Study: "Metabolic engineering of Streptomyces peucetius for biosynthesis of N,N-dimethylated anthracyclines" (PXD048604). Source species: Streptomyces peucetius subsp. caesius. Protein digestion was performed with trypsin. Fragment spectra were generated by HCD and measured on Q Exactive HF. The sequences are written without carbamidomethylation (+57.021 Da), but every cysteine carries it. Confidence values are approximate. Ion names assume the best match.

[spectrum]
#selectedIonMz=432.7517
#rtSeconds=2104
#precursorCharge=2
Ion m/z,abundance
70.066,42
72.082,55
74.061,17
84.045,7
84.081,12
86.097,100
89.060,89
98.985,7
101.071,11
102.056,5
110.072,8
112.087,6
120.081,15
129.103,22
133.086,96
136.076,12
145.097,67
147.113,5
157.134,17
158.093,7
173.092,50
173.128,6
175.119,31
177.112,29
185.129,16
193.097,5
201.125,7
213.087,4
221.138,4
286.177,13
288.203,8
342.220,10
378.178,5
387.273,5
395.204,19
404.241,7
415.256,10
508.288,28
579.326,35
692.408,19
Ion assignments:
| m/z | ion |
|---|---|
| 74.061 | a1 |
| 86.097 | immonium L/I |
| 112.087 | immonium R-NH3 |
| 136.076 | immonium Y |
| 145.097 | a2 |
| 157.134 | internal AL-CO |
| 158.093 | y1-NH3 |
| 173.092 | b2 |
| 175.119 | y1 |
| 185.129 | internal AL |
| 286.177 | b3 |
| 378.178 | y3-NH3 |
| 395.204 | y3 |
| 508.288 | y4 |
| 579.326 | y5 |
| 692.408 | y6 |
Proposed peptide: TALALGYR
P(correct): 99%
PTMs: none; Chemical formula: C39H65N11O11; Monoisotopic mass: 863.4865 Da; Error: +2.7 ppm; Intensity explained: 48%; Bonds covered: 5 of 7; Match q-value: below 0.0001; Residues the ladder does not order: T1-A2, G6-Y7